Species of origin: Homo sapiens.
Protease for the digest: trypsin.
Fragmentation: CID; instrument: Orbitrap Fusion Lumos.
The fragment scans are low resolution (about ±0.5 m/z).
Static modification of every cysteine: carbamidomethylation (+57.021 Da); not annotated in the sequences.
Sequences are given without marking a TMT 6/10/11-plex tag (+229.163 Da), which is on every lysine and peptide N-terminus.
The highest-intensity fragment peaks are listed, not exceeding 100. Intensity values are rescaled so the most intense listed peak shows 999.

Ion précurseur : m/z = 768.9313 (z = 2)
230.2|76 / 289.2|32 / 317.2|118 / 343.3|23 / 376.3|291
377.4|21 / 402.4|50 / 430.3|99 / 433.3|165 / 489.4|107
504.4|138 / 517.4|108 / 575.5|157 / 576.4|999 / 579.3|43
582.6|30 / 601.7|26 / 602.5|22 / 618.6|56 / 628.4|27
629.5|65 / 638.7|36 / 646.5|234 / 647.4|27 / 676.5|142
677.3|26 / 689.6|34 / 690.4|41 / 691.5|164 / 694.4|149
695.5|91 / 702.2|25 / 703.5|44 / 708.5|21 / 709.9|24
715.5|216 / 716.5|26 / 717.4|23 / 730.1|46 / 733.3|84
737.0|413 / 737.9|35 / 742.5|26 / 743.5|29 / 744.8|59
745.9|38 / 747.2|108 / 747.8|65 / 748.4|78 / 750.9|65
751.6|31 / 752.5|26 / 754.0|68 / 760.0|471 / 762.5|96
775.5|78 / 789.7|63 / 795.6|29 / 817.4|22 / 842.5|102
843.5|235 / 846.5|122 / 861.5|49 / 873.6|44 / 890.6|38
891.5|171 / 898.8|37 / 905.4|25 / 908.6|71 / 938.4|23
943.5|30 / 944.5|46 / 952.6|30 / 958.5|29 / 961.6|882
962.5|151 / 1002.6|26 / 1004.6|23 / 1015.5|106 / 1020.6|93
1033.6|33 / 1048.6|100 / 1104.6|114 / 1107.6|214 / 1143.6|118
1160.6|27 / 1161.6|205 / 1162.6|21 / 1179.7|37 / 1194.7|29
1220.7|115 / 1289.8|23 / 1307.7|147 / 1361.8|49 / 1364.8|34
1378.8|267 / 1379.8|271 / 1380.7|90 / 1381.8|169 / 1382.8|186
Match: SLSEEADSLK (near certain)
Molecular formula: C60[13C]8H115N13[15N]2O24
Matched intensity: 50%
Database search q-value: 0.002
Protein's organism: Homo sapiens
Measured neutral mass: 1535.848 Da
Termini: one end was not made by the enzyme
Order not shown by the fragments: none
Peak labels: a1 at 289.2, b1 at 317.2, y1 at 376.3, y1 M+1 at 377.4, a2 at 402.4, b2 at 430.3, y2 at 489.4, b3 at 517.4, y3 at 576.4, b4-H2O at 628.4, b4 at 646.5, b4 M+1 at 647.4, y4 at 691.5, prec-H2O++ at 760.0, y5 at 762.5, b5 at 775.5, b6 at 846.5, y6-H2O at 873.6, y6 at 891.5, b7-H2O at 943.5, b7 at 961.6, b7 M+1 at 962.5, y7-H2O at 1002.6, y7 at 1020.6, b8 at 1048.6, y8 at 1107.6, b9-H2O at 1143.6, b9 at 1161.6, b9 M+1 at 1162.6, y9 at 1220.7